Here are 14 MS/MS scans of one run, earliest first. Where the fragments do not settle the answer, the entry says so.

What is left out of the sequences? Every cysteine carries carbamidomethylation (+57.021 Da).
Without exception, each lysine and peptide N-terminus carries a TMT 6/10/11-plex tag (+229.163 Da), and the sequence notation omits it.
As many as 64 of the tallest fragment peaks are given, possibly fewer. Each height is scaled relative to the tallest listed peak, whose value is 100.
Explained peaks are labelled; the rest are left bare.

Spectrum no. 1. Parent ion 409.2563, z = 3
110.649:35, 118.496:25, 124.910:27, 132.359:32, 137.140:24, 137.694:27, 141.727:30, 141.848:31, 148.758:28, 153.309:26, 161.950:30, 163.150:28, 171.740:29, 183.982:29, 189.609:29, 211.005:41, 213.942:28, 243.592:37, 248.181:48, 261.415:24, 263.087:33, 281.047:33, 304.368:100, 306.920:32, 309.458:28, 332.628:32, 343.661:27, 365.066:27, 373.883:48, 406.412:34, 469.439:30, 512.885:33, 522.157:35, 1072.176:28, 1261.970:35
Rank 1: unknown
Observed mass: 1224.747 Da

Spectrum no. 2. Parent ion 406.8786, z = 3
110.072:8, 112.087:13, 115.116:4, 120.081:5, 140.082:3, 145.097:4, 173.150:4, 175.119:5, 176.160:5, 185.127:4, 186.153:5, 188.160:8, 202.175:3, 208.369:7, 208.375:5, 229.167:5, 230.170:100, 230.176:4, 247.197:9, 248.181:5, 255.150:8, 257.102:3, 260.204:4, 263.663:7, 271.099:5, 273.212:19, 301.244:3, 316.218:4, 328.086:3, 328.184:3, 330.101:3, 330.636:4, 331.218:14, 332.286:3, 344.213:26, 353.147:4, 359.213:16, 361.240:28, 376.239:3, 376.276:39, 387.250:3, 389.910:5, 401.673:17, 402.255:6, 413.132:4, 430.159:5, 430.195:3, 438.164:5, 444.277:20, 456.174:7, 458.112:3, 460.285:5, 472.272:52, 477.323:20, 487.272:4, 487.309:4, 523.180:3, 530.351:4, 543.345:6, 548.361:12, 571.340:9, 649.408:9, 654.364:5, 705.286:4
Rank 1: unassigned
Observed mass: 1217.614 Da

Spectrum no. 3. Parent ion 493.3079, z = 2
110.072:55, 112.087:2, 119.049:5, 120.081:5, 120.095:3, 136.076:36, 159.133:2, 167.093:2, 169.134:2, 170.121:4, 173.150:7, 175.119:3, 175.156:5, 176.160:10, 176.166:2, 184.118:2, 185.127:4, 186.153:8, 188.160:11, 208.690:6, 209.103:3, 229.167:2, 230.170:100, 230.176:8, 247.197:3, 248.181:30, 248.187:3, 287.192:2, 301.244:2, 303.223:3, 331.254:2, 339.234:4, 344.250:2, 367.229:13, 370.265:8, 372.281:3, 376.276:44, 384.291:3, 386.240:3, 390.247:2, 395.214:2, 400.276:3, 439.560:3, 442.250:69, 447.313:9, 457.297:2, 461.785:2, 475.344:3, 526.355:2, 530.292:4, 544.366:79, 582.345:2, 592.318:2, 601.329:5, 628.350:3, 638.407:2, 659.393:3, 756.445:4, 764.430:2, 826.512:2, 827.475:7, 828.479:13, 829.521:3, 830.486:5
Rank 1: unassigned
Observed mass: 984.601 Da

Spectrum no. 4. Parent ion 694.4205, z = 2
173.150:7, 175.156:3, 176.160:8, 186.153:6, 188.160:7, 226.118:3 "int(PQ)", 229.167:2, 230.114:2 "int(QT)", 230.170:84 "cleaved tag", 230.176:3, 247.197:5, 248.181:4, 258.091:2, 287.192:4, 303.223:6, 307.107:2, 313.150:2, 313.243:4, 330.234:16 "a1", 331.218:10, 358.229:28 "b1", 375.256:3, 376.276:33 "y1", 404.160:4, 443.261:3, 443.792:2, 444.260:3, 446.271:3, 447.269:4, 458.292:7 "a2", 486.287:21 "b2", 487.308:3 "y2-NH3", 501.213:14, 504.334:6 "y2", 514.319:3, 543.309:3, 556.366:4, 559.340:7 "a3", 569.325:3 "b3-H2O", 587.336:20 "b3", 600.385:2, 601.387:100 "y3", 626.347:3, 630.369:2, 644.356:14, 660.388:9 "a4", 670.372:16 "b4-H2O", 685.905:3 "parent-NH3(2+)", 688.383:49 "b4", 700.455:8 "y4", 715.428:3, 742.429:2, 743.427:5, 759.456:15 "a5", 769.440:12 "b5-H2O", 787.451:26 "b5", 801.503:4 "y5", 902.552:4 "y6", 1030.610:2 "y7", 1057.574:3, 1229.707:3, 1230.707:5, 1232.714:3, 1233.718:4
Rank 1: QQTTVPQK 90%
Explained intensity: 74% | Backbone bonds with an ion: 7 of 7 | Observed mass: 1386.826 Da | Order taken from the database: none

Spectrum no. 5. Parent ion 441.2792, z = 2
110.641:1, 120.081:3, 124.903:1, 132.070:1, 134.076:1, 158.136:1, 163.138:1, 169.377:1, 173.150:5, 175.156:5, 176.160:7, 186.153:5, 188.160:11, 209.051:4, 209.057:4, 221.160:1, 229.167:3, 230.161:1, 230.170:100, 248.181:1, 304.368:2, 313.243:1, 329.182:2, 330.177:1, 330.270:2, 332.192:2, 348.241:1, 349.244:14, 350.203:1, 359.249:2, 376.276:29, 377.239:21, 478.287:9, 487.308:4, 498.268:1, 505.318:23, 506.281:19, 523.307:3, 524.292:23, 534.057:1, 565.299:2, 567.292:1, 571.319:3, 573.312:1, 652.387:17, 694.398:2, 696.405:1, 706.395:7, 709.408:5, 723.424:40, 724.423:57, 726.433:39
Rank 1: unassigned
Observed mass: 880.544 Da

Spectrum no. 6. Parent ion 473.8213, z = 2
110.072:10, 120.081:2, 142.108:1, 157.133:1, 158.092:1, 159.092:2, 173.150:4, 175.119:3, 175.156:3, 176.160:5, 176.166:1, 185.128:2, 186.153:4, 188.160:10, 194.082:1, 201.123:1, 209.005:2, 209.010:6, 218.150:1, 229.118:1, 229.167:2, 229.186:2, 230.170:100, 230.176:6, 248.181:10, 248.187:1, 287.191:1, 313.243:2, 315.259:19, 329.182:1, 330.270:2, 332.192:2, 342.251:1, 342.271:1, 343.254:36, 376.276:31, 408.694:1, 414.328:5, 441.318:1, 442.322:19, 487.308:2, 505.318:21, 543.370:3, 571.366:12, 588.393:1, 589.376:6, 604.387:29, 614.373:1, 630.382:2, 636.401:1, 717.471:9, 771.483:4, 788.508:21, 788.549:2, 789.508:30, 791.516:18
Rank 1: none found
Observed mass: 945.628 Da

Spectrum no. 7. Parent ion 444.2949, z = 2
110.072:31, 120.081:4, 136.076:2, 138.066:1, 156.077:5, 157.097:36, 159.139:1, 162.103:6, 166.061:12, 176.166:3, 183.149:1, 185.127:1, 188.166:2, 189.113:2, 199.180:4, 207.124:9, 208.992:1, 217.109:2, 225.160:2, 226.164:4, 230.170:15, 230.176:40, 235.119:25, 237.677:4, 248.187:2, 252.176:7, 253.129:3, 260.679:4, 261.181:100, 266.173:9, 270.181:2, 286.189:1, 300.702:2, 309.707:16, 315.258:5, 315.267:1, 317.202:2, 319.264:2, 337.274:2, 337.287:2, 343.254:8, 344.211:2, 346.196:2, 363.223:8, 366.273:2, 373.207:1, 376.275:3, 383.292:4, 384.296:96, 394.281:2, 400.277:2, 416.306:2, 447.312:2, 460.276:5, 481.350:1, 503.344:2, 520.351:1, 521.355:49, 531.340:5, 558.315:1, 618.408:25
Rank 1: no reliable match
Observed mass: 886.575 Da

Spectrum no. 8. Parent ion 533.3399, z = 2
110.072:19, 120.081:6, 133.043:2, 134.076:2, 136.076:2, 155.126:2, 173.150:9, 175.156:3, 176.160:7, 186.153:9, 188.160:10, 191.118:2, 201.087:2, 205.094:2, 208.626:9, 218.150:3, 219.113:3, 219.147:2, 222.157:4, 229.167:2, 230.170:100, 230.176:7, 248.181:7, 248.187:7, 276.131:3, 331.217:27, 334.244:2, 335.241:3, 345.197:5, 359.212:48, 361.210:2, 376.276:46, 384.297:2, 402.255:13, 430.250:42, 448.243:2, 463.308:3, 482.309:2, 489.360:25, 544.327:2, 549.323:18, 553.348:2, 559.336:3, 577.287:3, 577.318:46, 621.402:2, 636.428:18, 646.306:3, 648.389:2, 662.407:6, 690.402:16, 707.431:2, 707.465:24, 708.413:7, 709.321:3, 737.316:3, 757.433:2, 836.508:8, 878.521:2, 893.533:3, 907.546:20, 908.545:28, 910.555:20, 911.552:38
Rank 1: no peptide assigned
Observed mass: 1064.665 Da

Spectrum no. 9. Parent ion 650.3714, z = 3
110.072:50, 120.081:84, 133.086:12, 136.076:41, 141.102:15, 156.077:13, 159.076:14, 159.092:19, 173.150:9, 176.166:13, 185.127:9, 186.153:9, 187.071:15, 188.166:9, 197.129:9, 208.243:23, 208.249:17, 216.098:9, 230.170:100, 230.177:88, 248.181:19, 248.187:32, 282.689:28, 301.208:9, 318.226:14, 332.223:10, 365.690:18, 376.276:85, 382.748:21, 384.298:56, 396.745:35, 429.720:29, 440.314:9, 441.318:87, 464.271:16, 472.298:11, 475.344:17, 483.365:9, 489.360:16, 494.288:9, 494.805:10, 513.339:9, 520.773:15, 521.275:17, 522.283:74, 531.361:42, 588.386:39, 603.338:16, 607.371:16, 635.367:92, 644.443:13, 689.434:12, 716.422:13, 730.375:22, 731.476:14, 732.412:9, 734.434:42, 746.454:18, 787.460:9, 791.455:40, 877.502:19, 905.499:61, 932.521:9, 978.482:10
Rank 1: no peptide assigned
Observed mass: 1948.092 Da

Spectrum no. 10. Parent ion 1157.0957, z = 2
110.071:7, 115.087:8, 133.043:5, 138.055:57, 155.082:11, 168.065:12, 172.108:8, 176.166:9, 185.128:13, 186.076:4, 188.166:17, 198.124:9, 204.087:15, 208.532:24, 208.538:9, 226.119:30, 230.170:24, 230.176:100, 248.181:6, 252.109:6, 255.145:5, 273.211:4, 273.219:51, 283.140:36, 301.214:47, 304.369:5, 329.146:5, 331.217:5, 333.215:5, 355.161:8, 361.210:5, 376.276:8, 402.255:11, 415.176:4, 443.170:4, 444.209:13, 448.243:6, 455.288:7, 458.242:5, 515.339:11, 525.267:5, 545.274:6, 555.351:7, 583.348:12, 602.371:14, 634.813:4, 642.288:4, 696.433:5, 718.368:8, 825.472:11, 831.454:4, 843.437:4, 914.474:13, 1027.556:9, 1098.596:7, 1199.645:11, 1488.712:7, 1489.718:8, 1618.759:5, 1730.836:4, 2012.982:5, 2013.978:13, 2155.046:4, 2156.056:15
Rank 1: no reliable match
Observed mass: 2312.177 Da

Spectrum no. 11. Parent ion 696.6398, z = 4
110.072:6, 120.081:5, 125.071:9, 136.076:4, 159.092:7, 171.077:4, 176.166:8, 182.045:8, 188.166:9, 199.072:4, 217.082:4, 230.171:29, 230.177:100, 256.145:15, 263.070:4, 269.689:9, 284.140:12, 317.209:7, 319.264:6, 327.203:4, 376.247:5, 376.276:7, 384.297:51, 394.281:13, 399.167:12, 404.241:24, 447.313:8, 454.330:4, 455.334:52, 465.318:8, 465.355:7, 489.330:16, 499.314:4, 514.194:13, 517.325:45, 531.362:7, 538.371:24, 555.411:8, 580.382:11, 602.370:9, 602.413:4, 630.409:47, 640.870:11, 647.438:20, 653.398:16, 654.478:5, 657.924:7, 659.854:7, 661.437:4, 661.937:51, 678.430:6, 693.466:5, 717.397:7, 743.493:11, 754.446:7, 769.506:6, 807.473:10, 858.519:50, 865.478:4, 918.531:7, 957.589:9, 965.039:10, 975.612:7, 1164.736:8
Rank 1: no confident match
Observed mass: 2782.530 Da

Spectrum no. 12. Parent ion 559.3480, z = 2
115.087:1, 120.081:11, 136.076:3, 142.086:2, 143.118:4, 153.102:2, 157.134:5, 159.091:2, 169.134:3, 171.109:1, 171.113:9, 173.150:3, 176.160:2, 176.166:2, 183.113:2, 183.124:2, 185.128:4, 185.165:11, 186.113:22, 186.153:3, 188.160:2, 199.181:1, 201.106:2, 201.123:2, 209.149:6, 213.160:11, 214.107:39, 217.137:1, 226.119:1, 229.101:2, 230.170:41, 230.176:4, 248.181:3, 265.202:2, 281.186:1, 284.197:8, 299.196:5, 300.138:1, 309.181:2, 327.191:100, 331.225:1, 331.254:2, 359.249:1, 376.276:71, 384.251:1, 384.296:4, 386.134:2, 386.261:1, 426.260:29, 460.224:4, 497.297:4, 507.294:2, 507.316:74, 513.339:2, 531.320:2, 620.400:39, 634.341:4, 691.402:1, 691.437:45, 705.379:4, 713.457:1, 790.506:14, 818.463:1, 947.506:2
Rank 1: not identified
Observed mass: 1116.681 Da

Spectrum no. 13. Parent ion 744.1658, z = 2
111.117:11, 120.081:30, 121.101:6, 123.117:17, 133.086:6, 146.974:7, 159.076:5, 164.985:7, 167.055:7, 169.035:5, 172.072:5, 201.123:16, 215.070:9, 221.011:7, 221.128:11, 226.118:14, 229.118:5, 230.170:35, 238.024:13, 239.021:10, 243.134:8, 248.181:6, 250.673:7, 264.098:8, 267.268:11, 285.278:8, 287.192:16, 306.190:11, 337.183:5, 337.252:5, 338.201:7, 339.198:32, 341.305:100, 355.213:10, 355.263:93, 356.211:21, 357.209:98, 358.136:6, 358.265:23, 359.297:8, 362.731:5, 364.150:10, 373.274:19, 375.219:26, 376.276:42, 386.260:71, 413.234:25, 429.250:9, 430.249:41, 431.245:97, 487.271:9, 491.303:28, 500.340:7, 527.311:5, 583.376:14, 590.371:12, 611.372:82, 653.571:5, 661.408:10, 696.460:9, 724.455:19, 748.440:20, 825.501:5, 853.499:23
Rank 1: no peptide assigned
Observed mass: 1486.317 Da

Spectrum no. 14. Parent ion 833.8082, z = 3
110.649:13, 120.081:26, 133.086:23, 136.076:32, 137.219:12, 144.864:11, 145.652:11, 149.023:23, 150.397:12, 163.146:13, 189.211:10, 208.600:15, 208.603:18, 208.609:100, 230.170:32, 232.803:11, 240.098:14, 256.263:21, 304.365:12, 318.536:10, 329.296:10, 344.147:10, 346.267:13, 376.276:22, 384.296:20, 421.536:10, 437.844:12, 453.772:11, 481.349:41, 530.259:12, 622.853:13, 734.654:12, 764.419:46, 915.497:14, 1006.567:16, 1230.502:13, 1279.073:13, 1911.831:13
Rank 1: no confident match
Observed mass: 2498.403 Da

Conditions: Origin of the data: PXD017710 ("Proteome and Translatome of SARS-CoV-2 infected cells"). organism=Homo sapiens. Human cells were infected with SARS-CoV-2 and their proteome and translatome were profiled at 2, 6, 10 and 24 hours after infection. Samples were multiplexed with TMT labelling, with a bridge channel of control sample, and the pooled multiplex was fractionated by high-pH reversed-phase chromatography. The digest was prepared with trypsin. Peptides were fragmented with HCD and the spectra were recorded on Q Exactive HF.